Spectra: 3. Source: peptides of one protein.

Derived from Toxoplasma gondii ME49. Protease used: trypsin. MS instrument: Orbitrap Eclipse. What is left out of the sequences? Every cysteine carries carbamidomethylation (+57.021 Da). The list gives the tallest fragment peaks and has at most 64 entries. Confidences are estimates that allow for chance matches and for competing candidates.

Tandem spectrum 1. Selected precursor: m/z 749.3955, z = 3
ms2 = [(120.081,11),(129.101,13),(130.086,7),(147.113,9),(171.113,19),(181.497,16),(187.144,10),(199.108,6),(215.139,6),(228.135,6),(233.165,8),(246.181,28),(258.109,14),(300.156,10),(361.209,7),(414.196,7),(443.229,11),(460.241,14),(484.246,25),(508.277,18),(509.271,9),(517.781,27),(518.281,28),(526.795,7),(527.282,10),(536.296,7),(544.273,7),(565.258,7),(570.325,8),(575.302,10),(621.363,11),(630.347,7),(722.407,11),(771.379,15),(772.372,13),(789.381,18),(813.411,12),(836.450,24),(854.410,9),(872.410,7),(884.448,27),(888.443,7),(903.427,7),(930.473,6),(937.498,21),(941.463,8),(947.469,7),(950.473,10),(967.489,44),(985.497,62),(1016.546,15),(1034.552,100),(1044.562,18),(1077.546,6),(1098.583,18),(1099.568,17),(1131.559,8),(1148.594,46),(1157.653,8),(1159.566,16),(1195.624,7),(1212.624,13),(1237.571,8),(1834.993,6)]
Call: IGEAAKNEATINPTNTLFDVK, 0.99
Identified fragments: Imm-F 120.081; y(1)-H2O 129.101; y(1)-NH3 130.086; y(1) 147.113; b(2) 171.113; int TI-CO 187.144; int PT 199.108; int TI 215.139; int IN 228.135; y(2) 246.181; int GEA 258.109; b(3) 300.156; y(3) 361.209; int PTNT 414.196; int AKNE 443.229; b(10)-H2O 2+ 484.246; y(4) 508.277; y(9)-NH3 2+ 509.271; y(9) 2+ 517.781; y(9) 2+ M+1 518.281; int PTNTL 527.282; b(6) 570.325; y(5) 621.363; y(6) 722.407; b(8) 813.411; y(7) 836.450; b(9) 884.448; y(8) 937.498; b(10)-H2O 967.489; b(10) 985.497; y(9)-H2O 1016.546; y(9) 1034.552; b(11) 1098.583; y(10)-NH3 1131.559; y(10) 1148.594; b(12) 1212.624

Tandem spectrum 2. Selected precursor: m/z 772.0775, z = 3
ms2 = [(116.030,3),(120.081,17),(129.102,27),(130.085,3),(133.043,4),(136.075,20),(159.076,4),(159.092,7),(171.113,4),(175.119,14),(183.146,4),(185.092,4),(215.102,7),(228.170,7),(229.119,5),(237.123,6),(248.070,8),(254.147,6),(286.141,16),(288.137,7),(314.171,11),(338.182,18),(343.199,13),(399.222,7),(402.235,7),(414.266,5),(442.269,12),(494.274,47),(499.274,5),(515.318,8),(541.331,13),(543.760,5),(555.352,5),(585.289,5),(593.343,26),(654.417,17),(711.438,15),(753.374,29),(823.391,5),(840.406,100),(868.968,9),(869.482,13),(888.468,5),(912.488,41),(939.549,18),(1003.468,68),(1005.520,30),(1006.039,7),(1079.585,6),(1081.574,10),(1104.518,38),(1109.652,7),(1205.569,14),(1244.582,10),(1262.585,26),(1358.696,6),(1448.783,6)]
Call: VKDVVIGIDLGTTYSCVGVYR, 0.99
Identified fragments: Imm-C(cam) 133.043; Imm-Y 136.075; int GT 159.076; int IG 171.113; y(1) 175.119; int DV 215.102; b(2) 228.170; int ID 229.119; int SC 248.070; int GID 286.141; int DVV 314.171; y(2) 338.182; b(3) 343.199; int IGID 399.222; b(4) 442.269; y(4) 494.274; b(5) 541.331; y(9)-H2O 2+ 543.760; y(5) 593.343; b(6) 654.417; b(7) 711.438; y(6) 753.374; y(7)-NH3 823.391; y(7) 840.406; b(9) 939.549; y(8) 1003.468; y(9) 1104.518; b(11) 1109.652; y(10) 1205.569; y(11)-H2O 1244.582; y(11) 1262.585

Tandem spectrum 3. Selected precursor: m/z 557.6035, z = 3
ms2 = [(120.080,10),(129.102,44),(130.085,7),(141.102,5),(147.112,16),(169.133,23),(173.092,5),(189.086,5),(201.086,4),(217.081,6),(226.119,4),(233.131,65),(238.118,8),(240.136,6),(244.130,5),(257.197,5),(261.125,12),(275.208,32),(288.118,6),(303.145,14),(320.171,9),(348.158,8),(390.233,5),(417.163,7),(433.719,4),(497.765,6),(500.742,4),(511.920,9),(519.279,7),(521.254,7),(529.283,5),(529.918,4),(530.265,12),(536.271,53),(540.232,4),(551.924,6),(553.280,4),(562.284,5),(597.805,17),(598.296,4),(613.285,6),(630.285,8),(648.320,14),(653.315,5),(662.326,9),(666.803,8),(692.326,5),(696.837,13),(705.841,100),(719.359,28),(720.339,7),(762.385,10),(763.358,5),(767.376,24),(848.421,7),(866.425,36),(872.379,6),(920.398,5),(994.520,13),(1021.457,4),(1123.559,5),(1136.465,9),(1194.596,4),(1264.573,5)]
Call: M[Oxidation]ISEAEKFAEEDKK, 0.99
Identified fragments: Imm-F 120.080; y(1)-H2O 129.102; y(1)-NH3 130.085; y(1) 147.112; int EA-CO 173.092; int SE-CO 189.086; int EA 201.086; int SE 217.081; a(2) 233.131; int DK 244.130; y(2)-H2O 257.197; b(2) 261.125; y(2) 275.208; int SEA 288.118; b(3) 348.158; y(3) 390.233; int SEAE 417.163; y(7) 2+ 433.719; y(8) 2+ 497.765; y(4) 519.279; p-CH4SO 3+ 536.271; p-NH3 3+ 551.924; y(9)-H2O 2+ 553.280; y(9) 2+ 562.284; y(10) 2+ 597.805; b(6)-CH4SO 613.285; y(5) 648.320; y(11)-H2O 2+ 653.315; y(11) 2+ 662.326; y(12)-H2O 2+ 696.837; y(12) 2+ 705.841; y(6) 719.359; y(13) 2+ 762.385; y(7)-H2O 848.421; y(7) 866.425; y(8) 994.520; y(9) 1123.559; y(10) 1194.596

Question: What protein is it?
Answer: Chaperonin protein BiP (TGME49_311720, A0A125YJG5).

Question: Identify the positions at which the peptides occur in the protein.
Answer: VKDVVIGIDLGTTYSCVGVYR (37-57), IGEAAKNEATINPTNTLFDVK (86-106), MISEAEKFAEEDKK (548-561).

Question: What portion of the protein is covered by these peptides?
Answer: 8% of the sequence (56 out of 668 residues).